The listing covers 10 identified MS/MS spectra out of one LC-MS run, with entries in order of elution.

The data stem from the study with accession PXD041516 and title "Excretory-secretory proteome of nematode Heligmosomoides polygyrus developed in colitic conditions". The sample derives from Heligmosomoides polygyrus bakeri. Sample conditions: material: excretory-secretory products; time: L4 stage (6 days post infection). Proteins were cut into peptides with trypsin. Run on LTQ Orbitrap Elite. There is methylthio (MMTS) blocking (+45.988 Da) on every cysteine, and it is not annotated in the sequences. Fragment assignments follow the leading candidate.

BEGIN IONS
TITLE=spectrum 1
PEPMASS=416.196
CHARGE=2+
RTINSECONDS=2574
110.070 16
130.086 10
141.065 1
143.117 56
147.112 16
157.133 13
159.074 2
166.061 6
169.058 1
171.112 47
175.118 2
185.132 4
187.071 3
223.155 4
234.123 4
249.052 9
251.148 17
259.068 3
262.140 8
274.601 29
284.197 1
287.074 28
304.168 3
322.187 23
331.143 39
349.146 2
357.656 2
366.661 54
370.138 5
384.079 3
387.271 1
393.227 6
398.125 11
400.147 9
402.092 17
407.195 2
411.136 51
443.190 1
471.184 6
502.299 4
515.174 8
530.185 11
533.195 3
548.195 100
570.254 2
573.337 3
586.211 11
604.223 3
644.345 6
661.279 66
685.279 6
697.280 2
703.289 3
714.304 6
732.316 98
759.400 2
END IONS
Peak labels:
y1 147.112
y2 262.140
y3 411.136
y4 548.195
y4 2+ 274.601
y5 661.279
y5 2+ 331.143
y6 732.316
y6 2+ 366.661
b2 171.112
b3 284.197
b5 570.254
b6 685.279
y1-NH3 130.086
y4-H2O 530.185
y6-H2O 714.304
y6-H2O 2+ 357.656
a2 143.117
p-H2O 2+ 407.195
IH-CO internal 223.155
IH internal 251.148
AIH internal 322.187
IHC internal 400.147
HCD internal 402.092
AIHC internal 471.184
IHCD internal 515.174
immonium H 110.070
Rank 1: VAIHCDK (confident, 99%)
Calculated mass: 830.3779 Da | Observed mass: 830.377 Da

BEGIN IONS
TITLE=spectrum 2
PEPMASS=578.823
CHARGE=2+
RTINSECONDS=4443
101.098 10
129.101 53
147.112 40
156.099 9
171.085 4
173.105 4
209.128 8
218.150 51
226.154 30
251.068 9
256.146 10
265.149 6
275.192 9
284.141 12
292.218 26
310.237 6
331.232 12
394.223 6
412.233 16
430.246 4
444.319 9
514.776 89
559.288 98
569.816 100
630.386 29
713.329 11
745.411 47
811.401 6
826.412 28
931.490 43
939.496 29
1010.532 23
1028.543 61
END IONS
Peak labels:
y1 147.112
y2 218.150
y3 331.232
y4 444.319
y6 630.386
y7 745.411
y8 931.490
y9 1028.543
y9 2+ 514.776
b2 226.154
b3 412.233
b6 713.329
b7 826.412
b8 939.496
b9 1010.532
y1-H2O 129.101
b2-NH3 209.128
b3-H2O 394.223
p-H2O 2+ 569.816
PW-CO internal 256.146
PW internal 284.141
Rank 1: KPWN[Deamidated]GELLAK (confident, 99%)
Calculated mass: 1155.6288 Da | Observed mass: 1155.631 Da

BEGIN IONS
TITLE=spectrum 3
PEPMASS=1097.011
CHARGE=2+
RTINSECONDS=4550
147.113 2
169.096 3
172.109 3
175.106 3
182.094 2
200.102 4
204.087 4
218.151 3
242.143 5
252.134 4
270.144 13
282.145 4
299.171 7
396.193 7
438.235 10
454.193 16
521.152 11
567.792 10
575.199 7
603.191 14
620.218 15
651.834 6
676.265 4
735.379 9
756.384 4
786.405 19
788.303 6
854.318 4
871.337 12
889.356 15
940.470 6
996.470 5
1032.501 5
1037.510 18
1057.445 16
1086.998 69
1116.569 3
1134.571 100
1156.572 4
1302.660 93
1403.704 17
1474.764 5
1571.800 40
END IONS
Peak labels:
y1 147.113
y2 218.151
y7 756.384
y9 940.470
y10 1037.510
y11 1134.571
y11 2+ 567.792
y13 1302.660
y13 2+ 651.834
y14 1403.704
y15 1474.764
y16 1571.800
y16 2+ 786.405
y20 2+ 996.470
b2 200.102
b3 299.171
b6 620.218
b8 788.303
b9 889.356
b11 1057.445
y11-H2O 1116.569
b2-H2O 182.094
b3-NH3 282.145
b4-H2O 396.193
b5-NH3 454.193
b6-NH3 603.191
b9-H2O 871.337
a2 172.109
p-H2O 2+ 1086.998
PA internal 169.096
PAT-H2O internal 252.134
PAT internal 270.144
PATPA internal 438.235
Rank 1: QAVDGCPATPAPPPSHGMNVAK via the M+2 peak (confident, 99%)
Calculated mass: 2190.0020 Da | Observed mass: 2192.007 Da (M+2 peak)

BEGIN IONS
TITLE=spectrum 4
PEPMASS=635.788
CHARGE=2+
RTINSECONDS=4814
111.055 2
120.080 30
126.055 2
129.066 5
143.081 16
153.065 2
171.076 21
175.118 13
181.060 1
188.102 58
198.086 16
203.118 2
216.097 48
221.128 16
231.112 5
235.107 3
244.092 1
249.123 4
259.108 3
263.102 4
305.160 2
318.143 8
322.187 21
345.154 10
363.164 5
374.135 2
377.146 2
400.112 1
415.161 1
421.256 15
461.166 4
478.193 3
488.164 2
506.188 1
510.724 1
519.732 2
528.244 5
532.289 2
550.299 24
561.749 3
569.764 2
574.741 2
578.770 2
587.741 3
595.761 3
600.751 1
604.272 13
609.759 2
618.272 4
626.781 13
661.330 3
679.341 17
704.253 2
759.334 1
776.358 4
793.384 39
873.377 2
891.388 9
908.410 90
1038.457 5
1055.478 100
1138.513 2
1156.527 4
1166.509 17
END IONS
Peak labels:
y1 175.118
y2 322.187
y3 421.256
y4 550.299
y5 679.341
y6 793.384
y7 908.410
y8 1055.478
y8 2+ 528.244
y9 1156.527
y9 2+ 578.770
b2 216.097
b3 363.164
b4 478.193
y2-NH3 305.160
y4-H2O 532.289
y5-H2O 661.330
y6-NH3 776.358
y7-NH3 891.388
y8-NH3 1038.457
y8-NH3 2+ 519.732
y9-H2O 1138.513
y9-H2O 2+ 569.764
b2-H2O 198.086
b3-H2O 345.154
b4-NH3 461.166
b6-NH3 704.253
a2 188.102
p-H2O 2+ 626.781
TF-CO internal 221.128
TF-H2O internal 231.112
FD-CO internal 235.107
NE internal 244.092
TF internal 249.123
FD internal 263.102
FDN internal 377.146
DNEE internal 488.164
FDNE internal 506.188
immonium F 120.080
Rank 1: NTFDNEEVFR (confident, 99%)
Calculated mass: 1269.5626 Da | Observed mass: 1269.561 Da

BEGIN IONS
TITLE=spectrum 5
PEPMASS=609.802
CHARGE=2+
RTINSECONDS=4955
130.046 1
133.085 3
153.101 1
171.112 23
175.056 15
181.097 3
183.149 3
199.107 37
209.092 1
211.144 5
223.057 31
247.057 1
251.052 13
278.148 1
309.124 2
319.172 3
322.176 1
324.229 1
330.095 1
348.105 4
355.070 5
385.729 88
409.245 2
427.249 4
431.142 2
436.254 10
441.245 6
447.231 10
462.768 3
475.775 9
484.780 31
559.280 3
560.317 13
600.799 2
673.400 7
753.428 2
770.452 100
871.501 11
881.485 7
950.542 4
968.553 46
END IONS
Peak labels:
y3 319.172
y4 447.231
y5 560.317
y6 673.400
y7 770.452
y7 2+ 385.729
y8 871.501
y8 2+ 436.254
y9 968.553
y9 2+ 484.780
y10 2+ 559.280
b2 251.052
b3 348.105
y7-NH3 753.428
y8-H2O 2+ 427.249
y9-H2O 950.542
y9-H2O 2+ 475.775
b3-H2O 330.095
b4-H2O 431.142
a2 223.057
p-H2O 2+ 600.799
PT-CO internal 171.112
PT-H2O internal 181.097
PL-CO internal 183.149
PT internal 199.107
PL internal 211.144
CP internal 247.057
PLI internal 324.229
PTPL internal 409.245
Rank 1: TCPTPLIQSGR (confident, 99%)
Calculated mass: 1217.5897 Da | Observed mass: 1217.589 Da

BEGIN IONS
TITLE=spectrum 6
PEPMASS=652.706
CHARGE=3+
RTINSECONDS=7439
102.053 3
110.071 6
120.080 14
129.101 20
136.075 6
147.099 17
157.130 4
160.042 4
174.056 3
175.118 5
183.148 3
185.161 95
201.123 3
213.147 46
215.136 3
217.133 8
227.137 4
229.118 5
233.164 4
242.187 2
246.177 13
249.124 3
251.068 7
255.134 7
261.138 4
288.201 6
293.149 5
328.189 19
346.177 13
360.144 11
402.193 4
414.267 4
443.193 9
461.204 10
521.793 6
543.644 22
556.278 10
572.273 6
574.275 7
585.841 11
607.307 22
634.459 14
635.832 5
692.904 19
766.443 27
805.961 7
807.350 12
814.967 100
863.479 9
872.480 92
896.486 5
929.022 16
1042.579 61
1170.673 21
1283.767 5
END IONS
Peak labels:
y9 1042.579
y9 2+ 521.793
y10 1170.673
y10 2+ 585.841
y11 1283.767
y12 2+ 692.904
y13 2+ 766.443
y14 2+ 814.967
y14 3+ 543.644
y15 2+ 872.480
y16 2+ 929.022
b3 328.189
y1-H2O 129.101
y14-H2O 2+ 805.961
y15-H2O 2+ 863.479
ID-CO internal 201.123
ID internal 229.118
IK internal 242.187
FT internal 249.124
PFT internal 346.177
DPFT internal 461.204
immonium E 102.053
immonium F 120.080
Rank 1: VIDPFTIKPLDQETIVK (confident, 99%)
Calculated mass: 1955.0979 Da | Observed mass: 1955.096 Da

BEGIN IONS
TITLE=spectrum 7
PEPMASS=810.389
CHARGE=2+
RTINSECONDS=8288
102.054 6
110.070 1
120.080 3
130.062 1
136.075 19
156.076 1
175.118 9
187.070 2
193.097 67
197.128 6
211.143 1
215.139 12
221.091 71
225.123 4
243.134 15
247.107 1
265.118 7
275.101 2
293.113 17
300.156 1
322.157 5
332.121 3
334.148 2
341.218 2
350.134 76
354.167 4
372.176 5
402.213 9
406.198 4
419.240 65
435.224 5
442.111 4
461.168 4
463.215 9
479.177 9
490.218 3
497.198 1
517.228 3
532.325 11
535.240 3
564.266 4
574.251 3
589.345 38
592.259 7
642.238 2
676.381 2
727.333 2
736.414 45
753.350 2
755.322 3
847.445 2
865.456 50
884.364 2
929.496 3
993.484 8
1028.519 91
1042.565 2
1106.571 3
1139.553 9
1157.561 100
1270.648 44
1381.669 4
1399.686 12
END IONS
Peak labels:
y1 175.118
y3 419.240
y4 532.325
y5 589.345
y6 736.414
y7 865.456
y8 1028.519
y9 1157.561
y10 1270.648
y11 1399.686
b2 221.091
b3 350.134
b4 463.215
b5 592.259
b6 755.322
b7 884.364
y3-NH3 402.213
y7-H2O 847.445
y9-H2O 1139.553
y11-H2O 1381.669
b3-H2O 332.121
b5-H2O 574.251
a2 193.097
a4 435.224
a5 564.266
a6 727.333
LP internal 211.143
EI-CO internal 215.139
EI-H2O internal 225.123
EI internal 243.134
YE-CO internal 265.118
YE-H2O internal 275.101
YE internal 293.113
EIE-H2O internal 354.167
EIE internal 372.176
YEI internal 406.198
YEIE internal 535.240
immonium E 102.054
immonium F 120.080
immonium Y 136.075
Rank 1: GYEIEYEFGLPFR (confident, 99%)
Calculated mass: 1618.7668 Da | Observed mass: 1618.763 Da

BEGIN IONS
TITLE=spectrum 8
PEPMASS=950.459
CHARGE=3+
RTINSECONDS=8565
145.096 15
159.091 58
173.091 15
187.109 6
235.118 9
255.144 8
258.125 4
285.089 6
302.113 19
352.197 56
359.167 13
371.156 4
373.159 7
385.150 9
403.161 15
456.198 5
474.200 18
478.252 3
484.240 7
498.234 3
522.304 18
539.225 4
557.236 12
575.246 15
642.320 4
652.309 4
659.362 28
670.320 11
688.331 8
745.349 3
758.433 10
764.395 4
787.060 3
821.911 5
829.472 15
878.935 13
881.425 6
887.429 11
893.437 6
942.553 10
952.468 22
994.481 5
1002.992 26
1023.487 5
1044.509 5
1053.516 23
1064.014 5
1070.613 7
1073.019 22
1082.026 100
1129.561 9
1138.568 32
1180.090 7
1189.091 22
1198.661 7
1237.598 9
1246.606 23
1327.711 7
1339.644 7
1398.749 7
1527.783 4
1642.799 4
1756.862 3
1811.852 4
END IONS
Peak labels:
y2 255.144
y3 352.197
y5 522.304
y6 659.362
y7 758.433
y8 829.472
y9 942.553
y10 1070.613
y11 1198.661
b2 173.091
b3 359.167
b4 474.200
b5 575.246
b6 688.331
b7 745.349
y19-NH3 2+ 1044.509
y20-NH3 2+ 1073.019
y21-NH3 2+ 1129.561
y22-NH3 2+ 1180.090
y23-NH3 2+ 1237.598
b5-H2O 557.236
b6-H2O 670.320
a2 145.096
PH internal 235.118
AW internal 258.125
WD internal 302.113
WDT-H2O internal 385.150
WDT internal 403.161
immonium W 159.091
Rank 1: TAWDTLGTTFNDEAQQQLAVHGLPHV (probable, 90%)
Calculated mass: 2848.3780 Da | Observed mass: 2848.355 Da

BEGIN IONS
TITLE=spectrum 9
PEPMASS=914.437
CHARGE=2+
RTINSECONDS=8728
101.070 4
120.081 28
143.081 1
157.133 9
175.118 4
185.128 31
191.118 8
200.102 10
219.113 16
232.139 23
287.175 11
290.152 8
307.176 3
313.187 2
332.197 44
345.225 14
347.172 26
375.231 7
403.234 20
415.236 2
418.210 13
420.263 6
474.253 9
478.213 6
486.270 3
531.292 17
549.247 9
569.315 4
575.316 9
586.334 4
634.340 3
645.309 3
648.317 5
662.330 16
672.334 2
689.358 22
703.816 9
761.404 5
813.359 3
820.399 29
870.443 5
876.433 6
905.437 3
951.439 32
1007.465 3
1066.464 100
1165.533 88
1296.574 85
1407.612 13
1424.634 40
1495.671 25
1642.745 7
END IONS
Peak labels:
y1 175.118
y2 232.139
y3 345.225
y5 575.316
y6 689.358
y7 820.399
y8 951.439
y9 1066.464
y10 1165.533
y11 1296.574
y12 1424.634
y13 1495.671
y14 1642.745
b2 185.128
b3 332.197
b4 403.234
b5 531.292
b6 662.330
b7 761.404
b8 876.433
b9 1007.465
y6-NH3 672.334
y12-NH3 1407.612
y12-H2O 2+ 703.816
y14-NH3 2+ 813.359
b6-NH3 645.309
a2 157.133
a6 634.340
AF-CO internal 191.118
AQ internal 200.102
AF internal 219.113
AFA internal 290.152
FAQ internal 347.172
AFAQ internal 418.210
FAQM internal 478.213
immonium Q 101.070
immonium F 120.081
Rank 1: IAFAQMVDMMNTEIGR via the M+1 peak (confident, 99%)
Calculated mass: 1825.8525 Da | Observed mass: 1826.859 Da (M+1 peak)

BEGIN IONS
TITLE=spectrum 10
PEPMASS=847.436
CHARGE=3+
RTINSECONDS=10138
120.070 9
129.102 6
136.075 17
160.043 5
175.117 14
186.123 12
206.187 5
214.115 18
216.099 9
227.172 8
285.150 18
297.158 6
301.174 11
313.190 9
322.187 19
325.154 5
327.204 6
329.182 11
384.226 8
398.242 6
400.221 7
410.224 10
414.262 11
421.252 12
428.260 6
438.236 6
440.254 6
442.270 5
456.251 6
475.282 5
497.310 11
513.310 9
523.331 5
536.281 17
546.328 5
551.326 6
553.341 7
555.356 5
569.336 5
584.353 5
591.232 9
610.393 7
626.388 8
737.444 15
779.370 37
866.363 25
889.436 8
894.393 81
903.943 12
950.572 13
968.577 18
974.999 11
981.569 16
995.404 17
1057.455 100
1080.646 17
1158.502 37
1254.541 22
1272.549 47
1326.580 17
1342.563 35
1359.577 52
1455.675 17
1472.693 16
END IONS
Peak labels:
y1 175.117
y2 322.187
y3 421.252
y4 536.281
y6 779.370
y7 894.393
y8 1057.455
y9 1158.502
NVL internal 327.204
AVNV internal 384.226
immonium Y 136.075
Rank 1: QGNSLLLAVNVLASTYDNEDVFR via the M+2 peak (probable, 85%)
Calculated mass: 2537.2762 Da | Observed mass: 2539.286 Da (M+2 peak)